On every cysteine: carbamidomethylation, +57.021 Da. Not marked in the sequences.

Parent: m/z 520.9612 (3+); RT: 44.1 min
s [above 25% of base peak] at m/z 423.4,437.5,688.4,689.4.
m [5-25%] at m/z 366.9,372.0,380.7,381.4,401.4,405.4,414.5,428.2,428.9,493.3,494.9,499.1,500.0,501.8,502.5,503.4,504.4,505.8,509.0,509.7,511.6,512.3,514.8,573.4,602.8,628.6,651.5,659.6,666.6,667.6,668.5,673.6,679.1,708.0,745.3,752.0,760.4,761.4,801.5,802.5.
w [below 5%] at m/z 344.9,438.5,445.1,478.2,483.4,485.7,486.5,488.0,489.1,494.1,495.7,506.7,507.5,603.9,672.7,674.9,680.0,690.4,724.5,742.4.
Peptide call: GM[Oxidation]TVKNLIDAEIIK
Reliability: 0.99
Elemental formula: C68H121N17O22S; Share of listed intensity explained: 45%; Backbone bonds with an ion: 5 of 13; Neutral mass: 1559.862 Da; Order taken from the database: G1-M2, T3-K5, N6-L7, A10-K14
Annotation:
| m/z | ion |
|---|---|
| 573.4 | y5 |
| 688.4 | y6 |
| 801.5 | y7 |
| 514.8 | y9++ |
| 679.1 | y12++ |
| 760.4 | b7 |
| 380.7 | b7++ |
| 437.5 | b8++ |
| 494.9 | b9++ |
| 428.2 | b8-H2O++ |
| 689.4 | y6 iso1 |
| 761.4 | b7 iso1 |
| 802.5 | y7 iso1 |

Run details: Experimental condition: run type: standard; material: synthetic tryptic peptide pool. Recorded with CID fragmentation (instrument: Orbitrap Fusion ETD). Fragment m/z values are accurate only to about 0.5. Source: synthetic peptides.